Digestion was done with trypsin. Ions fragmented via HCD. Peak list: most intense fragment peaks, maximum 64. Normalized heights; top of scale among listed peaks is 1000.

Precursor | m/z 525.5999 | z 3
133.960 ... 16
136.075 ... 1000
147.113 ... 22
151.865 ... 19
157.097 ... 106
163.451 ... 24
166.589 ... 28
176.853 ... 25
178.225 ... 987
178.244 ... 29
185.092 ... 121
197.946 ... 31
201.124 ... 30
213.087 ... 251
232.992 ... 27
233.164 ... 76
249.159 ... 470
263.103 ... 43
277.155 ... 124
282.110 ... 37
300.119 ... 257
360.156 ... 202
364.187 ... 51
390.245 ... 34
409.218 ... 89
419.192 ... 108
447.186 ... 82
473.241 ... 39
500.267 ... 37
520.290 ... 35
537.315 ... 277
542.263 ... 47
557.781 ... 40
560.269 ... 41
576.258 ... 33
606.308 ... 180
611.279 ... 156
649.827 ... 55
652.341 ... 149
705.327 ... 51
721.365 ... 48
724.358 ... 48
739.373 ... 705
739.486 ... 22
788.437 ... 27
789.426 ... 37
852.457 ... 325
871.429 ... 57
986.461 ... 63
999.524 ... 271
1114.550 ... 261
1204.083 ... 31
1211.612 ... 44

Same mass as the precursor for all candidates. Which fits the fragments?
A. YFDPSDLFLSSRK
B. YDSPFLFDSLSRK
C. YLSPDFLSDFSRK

C.

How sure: 0.99
Annotated peaks:
y1 +K: 147.11
y3 +SR: 390.25
y4 +F: 537.32
y5 +D: 652.34
y6 +S: 739.37
y7 +L: 852.46
y8 +F: 999.52
y8²⁺: 500.27
y9 +D: 1114.55
y9²⁺: 557.78
y10 +P: 1211.61
y10²⁺: 606.31
y11²⁺ +S: 649.83
b2 +YL: 277.16
b3 +S: 364.19
b5 +PD: 576.26
y4-NH3: 520.29
y6-H2O: 721.37
b6-H2O: 705.33
a2: 249.16
internal SP-CO: 157.10
internal SP: 185.09
internal LS: 201.12
internal PD: 213.09
internal DF: 263.10
internal SPD-H2O: 282.11
internal SPD: 300.12
internal PDF: 360.16
internal SPDF: 447.19
internal PDFL: 473.24
internal PDFLS: 560.27
immonium Y: 136.08